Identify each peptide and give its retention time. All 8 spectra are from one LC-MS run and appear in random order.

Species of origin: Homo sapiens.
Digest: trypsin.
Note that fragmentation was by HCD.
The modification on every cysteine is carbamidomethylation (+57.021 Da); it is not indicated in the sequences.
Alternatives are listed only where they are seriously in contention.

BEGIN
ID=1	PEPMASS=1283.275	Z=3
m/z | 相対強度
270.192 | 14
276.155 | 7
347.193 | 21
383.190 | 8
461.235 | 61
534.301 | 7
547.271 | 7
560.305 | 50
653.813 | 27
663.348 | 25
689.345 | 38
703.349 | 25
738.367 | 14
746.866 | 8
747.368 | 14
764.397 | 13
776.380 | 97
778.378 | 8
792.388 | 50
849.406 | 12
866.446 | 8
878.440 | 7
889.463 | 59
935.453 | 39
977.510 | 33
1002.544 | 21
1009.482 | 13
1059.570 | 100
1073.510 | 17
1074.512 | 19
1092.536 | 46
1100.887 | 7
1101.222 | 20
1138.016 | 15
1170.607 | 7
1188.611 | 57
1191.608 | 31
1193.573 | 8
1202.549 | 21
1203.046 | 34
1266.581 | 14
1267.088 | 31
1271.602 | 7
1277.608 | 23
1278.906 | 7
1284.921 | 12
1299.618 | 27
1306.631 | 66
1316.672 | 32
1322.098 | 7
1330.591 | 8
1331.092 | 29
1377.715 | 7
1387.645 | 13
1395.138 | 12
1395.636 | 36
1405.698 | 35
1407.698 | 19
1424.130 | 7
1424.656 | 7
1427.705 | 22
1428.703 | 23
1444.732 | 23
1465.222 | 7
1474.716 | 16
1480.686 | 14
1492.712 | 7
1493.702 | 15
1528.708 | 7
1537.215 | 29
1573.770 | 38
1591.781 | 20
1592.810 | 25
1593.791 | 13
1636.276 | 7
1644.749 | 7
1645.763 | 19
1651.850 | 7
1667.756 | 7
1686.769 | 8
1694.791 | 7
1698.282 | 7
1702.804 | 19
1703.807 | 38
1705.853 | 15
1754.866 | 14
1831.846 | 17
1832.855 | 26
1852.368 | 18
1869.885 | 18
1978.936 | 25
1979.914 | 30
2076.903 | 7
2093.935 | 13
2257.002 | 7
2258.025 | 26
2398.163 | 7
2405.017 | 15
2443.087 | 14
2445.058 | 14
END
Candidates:
* LRYTEEGKDVDVSVYDFEEEQQEGLLSEVNAEK (0.99)
Ion assignments: 1059.57: y10 | 776.38: y7 | 1306.63: b11 | 461.24: y4 | 889.46: y8 | 1188.61: y11 | 560.31: y5 | 792.39: b6 | 1092.54: b9 | 935.45: b16^2+ | 1573.77: y14 | 1703.81: y15 13C | 689.35: y6 | 1395.64: b23^2+ 13C | 1405.70: b12 | 1203.05: b20^2+ 13C | 977.51: b8 | 1316.67: y12 | 1191.61: b10 | 1267.09: b21^2+ 13C | 1299.62: y12-NH3 | 653.81: b11^2+ | 1832.86: y16 13C | 2258.03: b19-NH3 | 1978.94: y17 | 703.35: b12^2+ | 663.35: b5 | 1428.70: y13-NH3 13C | 1444.73: y13 | 1277.61: precursor-NH3^3+ | 1427.71: y13-NH3 | 1002.54: y9 | 1202.55: b20^2+ | 347.19: y3 | 1591.78: b14 | 1074.51: b9-H2O | 1702.80: y15 | 1869.89: b16 | 1831.85: y16 | 1073.51: b18^2+ | 1474.72: b13-H2O | 1138.02: b19^2+ | 2443.09: y21 | 270.19: b2 | 1266.58: b21^2+ | 738.37: b13-NH3^2+ | 747.37: b13^2+ 13C | 1754.87: b15 | 764.40: a6 | 2093.94: y18 | 849.41: b7 | 1395.14: b23^2+ | 746.87: b13^2+ | 1330.59: b22^2+ | 778.38: y14-H2O^2+ | 534.30: b4 | 1271.60: y22^2+ | 1170.61: y11-H2O | 1644.75: b28^2+ | 2257.00: y19 | 1492.71: b13 | 276.16: y2 | 1322.10: b22-NH3^2+ | 2076.90: y18-NH3 | 1636.28: b28-NH3^2+ | 1528.71: y27^2+
Elution time: 71.0 minutes

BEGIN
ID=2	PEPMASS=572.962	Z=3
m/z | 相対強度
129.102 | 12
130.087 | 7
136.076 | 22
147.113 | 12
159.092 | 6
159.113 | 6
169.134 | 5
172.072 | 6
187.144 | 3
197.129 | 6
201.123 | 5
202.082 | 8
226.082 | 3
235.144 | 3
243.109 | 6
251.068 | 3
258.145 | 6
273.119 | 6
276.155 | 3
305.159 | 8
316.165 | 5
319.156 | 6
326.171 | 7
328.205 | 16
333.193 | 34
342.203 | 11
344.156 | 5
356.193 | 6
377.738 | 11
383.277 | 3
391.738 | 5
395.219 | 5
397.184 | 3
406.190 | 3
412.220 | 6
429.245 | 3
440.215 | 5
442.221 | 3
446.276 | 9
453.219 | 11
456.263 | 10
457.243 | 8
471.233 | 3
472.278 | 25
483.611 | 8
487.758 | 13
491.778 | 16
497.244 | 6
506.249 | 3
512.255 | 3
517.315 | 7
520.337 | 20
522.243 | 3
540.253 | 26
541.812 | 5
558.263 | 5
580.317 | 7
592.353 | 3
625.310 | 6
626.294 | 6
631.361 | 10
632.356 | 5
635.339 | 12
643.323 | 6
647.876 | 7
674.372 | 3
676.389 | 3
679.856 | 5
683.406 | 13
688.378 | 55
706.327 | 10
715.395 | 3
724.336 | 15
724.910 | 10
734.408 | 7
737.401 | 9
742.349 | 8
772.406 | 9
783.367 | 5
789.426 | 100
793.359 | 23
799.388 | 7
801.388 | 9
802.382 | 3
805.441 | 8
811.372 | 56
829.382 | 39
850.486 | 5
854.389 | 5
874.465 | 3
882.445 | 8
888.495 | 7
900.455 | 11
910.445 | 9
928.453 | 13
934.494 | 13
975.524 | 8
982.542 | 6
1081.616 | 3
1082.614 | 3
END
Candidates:
* ENARSPSSVTGNALWK (0.99)
Ion assignments: 789.43: y7 | 811.37: b8-H2O | 688.38: y6 | 829.38: b8 | 333.19: y2 | 540.25: b5-H2O | 724.34: b7-H2O | 928.45: b9 | 129.10: y1-H2O | 147.11: y1 | 453.22: b4-H2O | 900.46: a9 | 631.36: y5 | 446.28: y3 | 801.39: a8 | 910.45: b9-H2O | 737.40: y14^2+ | 772.41: y7-NH3 | 742.35: b7 | 975.52: y9 | 580.32: y11^2+ | 130.09: y1-NH3 | 888.50: y8 | 517.32: y4 | 172.07: int GN | 243.11: int GNA | 258.15: int VTG | 273.12: int TGN | 159.09: imm(W) | 319.16: b6-H2O^2+ | 356.19: int GNAL | 558.26: b5 | 201.12: int VT | 316.17: y2-NH3 | 395.22: y7^2+ | 344.16: int TGNA | 471.23: b4 | 226.08: b2-H2O | 429.25: y3-NH3 | 406.19: b8-H2O^2+ | 506.25: b10-H2O^2+
Elution time: 41.9 minutes

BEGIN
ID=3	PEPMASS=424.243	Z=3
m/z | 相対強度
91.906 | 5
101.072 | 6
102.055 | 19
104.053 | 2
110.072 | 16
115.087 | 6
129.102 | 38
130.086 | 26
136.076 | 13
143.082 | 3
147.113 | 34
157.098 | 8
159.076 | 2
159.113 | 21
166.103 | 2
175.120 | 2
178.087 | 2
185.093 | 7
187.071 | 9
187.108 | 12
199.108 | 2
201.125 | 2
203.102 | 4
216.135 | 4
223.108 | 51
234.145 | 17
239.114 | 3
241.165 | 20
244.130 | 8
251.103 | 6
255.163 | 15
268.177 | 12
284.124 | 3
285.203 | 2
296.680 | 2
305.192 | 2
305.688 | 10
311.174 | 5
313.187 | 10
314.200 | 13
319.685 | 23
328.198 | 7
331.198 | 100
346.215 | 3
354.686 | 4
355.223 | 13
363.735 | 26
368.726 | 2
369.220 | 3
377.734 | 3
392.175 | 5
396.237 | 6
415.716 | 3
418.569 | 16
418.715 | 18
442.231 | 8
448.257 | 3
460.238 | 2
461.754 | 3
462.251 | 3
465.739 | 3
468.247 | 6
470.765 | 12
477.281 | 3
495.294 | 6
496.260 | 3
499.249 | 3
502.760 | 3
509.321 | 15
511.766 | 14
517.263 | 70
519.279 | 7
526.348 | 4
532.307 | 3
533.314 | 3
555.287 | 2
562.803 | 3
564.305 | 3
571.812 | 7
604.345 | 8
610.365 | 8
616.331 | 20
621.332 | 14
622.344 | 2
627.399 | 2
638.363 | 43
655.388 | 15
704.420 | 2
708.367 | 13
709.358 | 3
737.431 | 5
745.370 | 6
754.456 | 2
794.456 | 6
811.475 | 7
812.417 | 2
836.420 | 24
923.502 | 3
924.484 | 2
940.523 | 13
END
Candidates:
* KRIQEVGEPSK (0.99)
Ion assignments: 331.20: y3 | 517.26: y5 | 638.36: b5-NH3 | 129.10: y1-H2O | 147.11: y1 | 130.09: y1-NH3 | 319.69: b5-NH3^2+ | 616.33: y6 | 102.06: imm(E) | 234.15: y2 | 418.57: precursor-NH3^3+ | 509.32: b4-NH3 | 655.39: b5 | 255.16: b4-NH3^2+ | 940.52: b8 | 470.77: b8^2+ | 268.18: b2-NH3 | 313.19: y3-H2O | 187.07: int GE | 157.10: y3-H2O^2+ | 442.23: y4-H2O | 571.81: y10^2+ | 185.09: int PS | 811.48: b7 | 328.20: b5^2+ | 101.07: imm(Q) | 745.37: y7 | 794.46: b7-NH3 | 737.43: b6-NH3 | 526.35: b4 | 216.14: y2-H2O | 369.22: b6-NH3^2+ | 923.50: b8-NH3 | 377.73: b6^2+ | 462.25: b8-NH3^2+ | 499.25: y5-H2O | 284.12: int GEP | 562.80: b10^2+ | 461.75: b8-H2O^2+ | 285.20: b2 | 754.46: b6 | 460.24: y4 | 368.73: b6-H2O^2+ | 159.08: int GE-CO | 166.10: y3^2+
Elution time: 12.7 minutes

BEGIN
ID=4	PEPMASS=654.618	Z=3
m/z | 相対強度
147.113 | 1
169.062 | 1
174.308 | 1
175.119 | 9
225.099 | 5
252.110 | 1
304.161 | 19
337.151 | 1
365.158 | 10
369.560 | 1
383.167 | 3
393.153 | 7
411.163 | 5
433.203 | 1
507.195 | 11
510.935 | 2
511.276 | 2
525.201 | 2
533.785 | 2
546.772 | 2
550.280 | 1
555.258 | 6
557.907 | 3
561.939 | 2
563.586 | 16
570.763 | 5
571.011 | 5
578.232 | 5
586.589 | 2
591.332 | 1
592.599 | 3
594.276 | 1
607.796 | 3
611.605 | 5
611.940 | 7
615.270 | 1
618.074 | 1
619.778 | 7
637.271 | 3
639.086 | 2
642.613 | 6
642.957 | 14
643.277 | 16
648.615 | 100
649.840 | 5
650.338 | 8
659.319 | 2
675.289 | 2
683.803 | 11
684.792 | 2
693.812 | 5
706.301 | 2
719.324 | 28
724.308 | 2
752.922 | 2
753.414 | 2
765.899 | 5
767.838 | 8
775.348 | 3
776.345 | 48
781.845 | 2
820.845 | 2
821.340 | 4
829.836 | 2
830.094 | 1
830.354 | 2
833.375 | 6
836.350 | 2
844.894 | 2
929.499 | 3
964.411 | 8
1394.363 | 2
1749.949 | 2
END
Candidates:
* EGSHNAQEQMSSSREER (0.99)
Ion assignments: 648.62: precursor-H2O^3+ | 776.35: y13^2+ | 719.32: y12^2+ | 304.16: y2 | 563.59: y14^3+ | 683.80: y11^2+ | 507.20: b5-H2O | 175.12: y1 | 964.41: y8-NH3 | 767.84: y13-NH3^2+ | 393.15: b4-H2O | 611.94: y16^3+ 13C | 619.78: y10^2+ | 555.26: y9^2+ | 833.38: y7-NH3 | 411.16: b4 | 611.61: y16^3+ | 225.10: int SH | 578.23: b6-H2O | 821.34: b15-NH3^2+ | 383.17: a4 | 592.60: y15^3+ | 706.30: b7-H2O | 724.31: b7 | 829.84: b15^2+ | 836.35: y14-NH3^2+ | 659.32: y5-NH3 | 525.20: b5 | 675.29: y11-NH3^2+ | 820.85: b15-H2O^2+ | 169.06: b2-H2O | 433.20: y3 | 252.11: int HN
Elution time: 13.3 minutes

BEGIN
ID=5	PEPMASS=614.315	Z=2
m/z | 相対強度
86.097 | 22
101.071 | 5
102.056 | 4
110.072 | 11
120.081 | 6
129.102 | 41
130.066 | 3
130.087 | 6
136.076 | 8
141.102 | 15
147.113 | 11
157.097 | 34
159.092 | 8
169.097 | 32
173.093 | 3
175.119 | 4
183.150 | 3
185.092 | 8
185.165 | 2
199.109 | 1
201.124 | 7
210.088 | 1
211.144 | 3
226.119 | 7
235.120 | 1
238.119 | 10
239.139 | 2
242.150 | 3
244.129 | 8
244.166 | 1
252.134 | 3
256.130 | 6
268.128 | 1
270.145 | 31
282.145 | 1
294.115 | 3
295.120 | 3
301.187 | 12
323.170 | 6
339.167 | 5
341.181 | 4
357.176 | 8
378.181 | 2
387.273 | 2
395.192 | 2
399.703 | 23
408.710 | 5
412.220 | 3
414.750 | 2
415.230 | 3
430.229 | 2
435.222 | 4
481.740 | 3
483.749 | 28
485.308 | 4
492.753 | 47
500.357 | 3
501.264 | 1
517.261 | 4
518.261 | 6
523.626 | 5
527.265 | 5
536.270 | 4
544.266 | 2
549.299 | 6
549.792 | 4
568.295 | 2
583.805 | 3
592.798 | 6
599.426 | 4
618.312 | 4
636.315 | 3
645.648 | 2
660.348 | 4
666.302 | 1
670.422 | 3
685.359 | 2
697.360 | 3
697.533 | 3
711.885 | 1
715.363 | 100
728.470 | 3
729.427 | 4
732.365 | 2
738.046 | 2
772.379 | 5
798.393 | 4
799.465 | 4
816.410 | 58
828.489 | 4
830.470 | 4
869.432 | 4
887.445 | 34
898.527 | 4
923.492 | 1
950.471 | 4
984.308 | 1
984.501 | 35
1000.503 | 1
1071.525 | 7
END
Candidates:
* [Carbamyl]-LSPATPTSEGPK (0.99)
Ion assignments: 715.36: y7 | 816.41: y8 | 492.75: y10^2+ | 129.10: a1 | 984.50: y10 | 157.10: b1 | 887.45: y9 | 169.10: int PA | 270.15: int PAT | 483.75: y10-H2O^2+ | 399.70: y8-H2O^2+ | 86.10: imm(L/I) | 141.10: int PA-CO | 301.19: y3 | 147.11: y1 | 238.12: int SPA-H2O | 244.13: b2 | 185.09: int SP | 357.18: int SPAT | 226.12: b2-H2O | 1071.53: y11 | 130.09: y1-NH3 | 256.13: int SPA | 323.17: b3-H2O | 408.71: y8^2+ | 527.27: y11-H2O^2+ | 869.43: y9-H2O | 517.26: y5 | 341.18: b3 | 798.39: b8 | 536.27: y11^2+ | 618.31: y6 | 435.22: y9-H2O^2+ | 102.06: imm(E) | 173.09: int AT | 697.36: y7-H2O | 252.13: int PAT-H2O | 412.22: b4 | 430.23: y4 | 244.17: y2 | 199.11: int TP
Looks chimeric with: KRESLTLIVEGKPQIK, charge 3, m/z 613.71; its peaks: 485.31: y4 | 670.42: y6 | 799.47: y7 | 828.49: b7
Elution time: 40.5 minutes

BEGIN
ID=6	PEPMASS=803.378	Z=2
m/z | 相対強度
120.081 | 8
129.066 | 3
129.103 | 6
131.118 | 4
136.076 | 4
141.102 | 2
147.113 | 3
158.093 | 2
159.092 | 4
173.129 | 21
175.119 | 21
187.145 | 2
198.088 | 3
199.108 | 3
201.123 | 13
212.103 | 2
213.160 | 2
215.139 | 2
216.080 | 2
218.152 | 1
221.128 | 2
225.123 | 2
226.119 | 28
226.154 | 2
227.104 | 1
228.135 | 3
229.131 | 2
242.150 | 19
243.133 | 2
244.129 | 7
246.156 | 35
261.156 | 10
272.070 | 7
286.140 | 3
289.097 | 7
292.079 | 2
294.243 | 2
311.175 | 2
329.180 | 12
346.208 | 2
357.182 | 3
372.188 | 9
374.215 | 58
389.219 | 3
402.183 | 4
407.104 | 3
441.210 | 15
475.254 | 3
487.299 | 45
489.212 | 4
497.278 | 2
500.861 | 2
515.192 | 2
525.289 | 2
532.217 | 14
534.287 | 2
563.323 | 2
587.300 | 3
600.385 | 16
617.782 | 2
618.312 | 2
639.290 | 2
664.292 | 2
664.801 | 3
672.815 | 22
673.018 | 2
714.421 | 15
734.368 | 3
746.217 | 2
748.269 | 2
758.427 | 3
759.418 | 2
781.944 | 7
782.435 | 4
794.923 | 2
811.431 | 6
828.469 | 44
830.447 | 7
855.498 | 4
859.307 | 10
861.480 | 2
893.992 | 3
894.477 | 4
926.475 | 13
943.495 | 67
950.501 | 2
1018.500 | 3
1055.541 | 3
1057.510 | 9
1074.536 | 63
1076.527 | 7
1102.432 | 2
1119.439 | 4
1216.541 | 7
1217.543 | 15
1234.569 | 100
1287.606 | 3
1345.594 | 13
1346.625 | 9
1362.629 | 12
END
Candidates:
* [Carbamyl]-SLQCMDNNLLQAR (0.99)
Ion assignments: 1234.57: y10 | 943.50: y8 | 1074.54: y9 | 374.22: y3 | 487.30: y4 | 828.47: y7 | 246.16: y2 | 226.12: b2-H2O | 672.82: y11-H2O^2+ | 175.12: y1 | 242.15: int LQ | 600.39: y5 | 714.42: y6 | 1217.54: y10-NH3 | 532.22: b4 | 1345.59: y11-NH3 | 926.48: y8-NH3 | 1362.63: y11 | 372.19: b3 | 1057.51: y9-NH3 | 244.13: b2 | 289.10: int QC | 402.18: int LQC | 407.10: int CMD | 228.14: int NL | 1102.43: b9-NH3 | 515.19: b4-NH3 | 292.08: int CM | 617.78: y10^2+ | 229.13: y2-NH3 | 158.09: y1-NH3
Elution time: 67.4 minutes

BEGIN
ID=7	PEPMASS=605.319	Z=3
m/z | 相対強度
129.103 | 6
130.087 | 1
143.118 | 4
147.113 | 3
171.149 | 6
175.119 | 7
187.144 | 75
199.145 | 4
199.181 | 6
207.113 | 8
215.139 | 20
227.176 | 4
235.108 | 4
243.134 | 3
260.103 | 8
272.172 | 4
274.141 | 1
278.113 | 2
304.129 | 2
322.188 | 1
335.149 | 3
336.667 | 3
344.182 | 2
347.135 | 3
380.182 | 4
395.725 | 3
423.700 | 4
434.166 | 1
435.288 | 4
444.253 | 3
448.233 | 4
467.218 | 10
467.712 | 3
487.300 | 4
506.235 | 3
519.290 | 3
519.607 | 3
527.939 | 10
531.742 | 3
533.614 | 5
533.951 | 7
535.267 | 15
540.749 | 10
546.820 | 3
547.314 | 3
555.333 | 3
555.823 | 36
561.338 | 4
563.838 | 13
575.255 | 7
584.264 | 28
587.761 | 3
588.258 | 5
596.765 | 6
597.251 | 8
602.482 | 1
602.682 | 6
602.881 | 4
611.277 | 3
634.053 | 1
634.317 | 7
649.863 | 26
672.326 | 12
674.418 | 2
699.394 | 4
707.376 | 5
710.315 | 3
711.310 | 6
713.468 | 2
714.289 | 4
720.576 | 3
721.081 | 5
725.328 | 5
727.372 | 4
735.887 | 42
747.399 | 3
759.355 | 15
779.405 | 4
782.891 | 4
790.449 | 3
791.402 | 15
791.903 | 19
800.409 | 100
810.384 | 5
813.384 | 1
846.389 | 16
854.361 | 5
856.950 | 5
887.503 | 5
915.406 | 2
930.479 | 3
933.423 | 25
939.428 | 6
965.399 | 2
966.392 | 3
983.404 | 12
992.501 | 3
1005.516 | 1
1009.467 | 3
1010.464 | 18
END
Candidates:
* TLEGDGDQERLISKPR (0.99)
Ion assignments: 800.41: y14^2+ | 187.14: a2 | 735.89: y13^2+ | 649.86: y11^2+ | 215.14: b2 | 791.90: y14-NH3^2+ | 791.40: y14-H2O^2+ | 563.84: y9^2+ | 175.12: y1 | 199.18: int LI-CO | 856.95: y15^2+ | 707.38: y12^2+ | 487.30: y4 | 272.17: y2 | 435.29: y7^2+ | 227.18: int LI | 727.37: y13-NH3^2+ | 243.13: int LE | 344.18: b3 | 713.47: y6
Elution time: 32.6 minutes

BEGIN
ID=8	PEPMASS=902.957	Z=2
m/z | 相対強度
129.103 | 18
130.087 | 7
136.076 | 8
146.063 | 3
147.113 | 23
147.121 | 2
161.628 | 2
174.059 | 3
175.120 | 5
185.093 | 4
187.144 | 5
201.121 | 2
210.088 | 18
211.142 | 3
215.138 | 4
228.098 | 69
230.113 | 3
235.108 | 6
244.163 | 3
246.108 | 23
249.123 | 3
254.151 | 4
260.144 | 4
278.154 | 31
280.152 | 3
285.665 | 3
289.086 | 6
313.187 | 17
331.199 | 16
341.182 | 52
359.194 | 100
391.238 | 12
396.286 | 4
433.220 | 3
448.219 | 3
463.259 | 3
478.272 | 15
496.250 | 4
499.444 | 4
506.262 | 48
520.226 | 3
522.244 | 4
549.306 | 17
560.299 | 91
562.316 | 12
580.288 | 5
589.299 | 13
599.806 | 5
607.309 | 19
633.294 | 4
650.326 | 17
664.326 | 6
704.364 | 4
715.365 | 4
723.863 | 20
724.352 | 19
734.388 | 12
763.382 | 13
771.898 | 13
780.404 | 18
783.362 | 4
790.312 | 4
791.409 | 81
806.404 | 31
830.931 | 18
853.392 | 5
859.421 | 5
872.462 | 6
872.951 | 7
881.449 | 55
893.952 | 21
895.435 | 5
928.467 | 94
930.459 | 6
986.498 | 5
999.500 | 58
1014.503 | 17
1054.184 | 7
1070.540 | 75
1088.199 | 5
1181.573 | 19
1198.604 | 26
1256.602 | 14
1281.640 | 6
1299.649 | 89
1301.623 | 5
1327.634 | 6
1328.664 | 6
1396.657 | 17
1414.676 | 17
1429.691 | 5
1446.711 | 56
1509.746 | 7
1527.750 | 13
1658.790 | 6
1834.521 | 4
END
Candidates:
* [Carbamyl]-TTLFTQAAHGGQASLMK (0.99)
Ion assignments: 359.19: b3 | 928.47: y9 | 1299.65: y13 | 791.41: y8 | 1070.54: y11 | 228.10: b2-H2O | 999.50: y10 | 1446.71: y14 | 341.18: b3-H2O | 506.26: b4 | 806.40: b7 | 278.15: y2 | 1198.60: y12 | 246.11: b2 | 147.11: y1 | 893.95: precursor-H2O^2+ | 723.86: y14^2+ | 607.31: b5 | 1181.57: y12-NH3 | 780.40: y15^2+ | 129.10: y1-H2O | 830.93: y16^2+ | 1396.66: b14-H2O | 1014.50: b9 | 549.31: y5 | 650.33: y13^2+ | 1414.68: b14 | 331.20: a3 | 478.27: y4 | 1256.60: b12 | 1527.75: b15 | 771.90: y15-NH3^2+ | 589.30: b5-H2O | 391.24: y3 | 734.39: y7 | 1509.75: b15-H2O | 130.09: y1-NH3 | 1658.79: b16 | 664.33: b13^2+ | 1281.64: y13-H2O | 1327.63: b13 | 599.81: y12^2+ | 1429.69: y14-NH3 | 187.14: int TL-CO | 859.42: b8-H2O | 215.14: int TL | 260.14: y2-H2O | 249.12: int FT | 448.22: int FTQA | 230.11: int TQ
Elution time: 61.5 minutes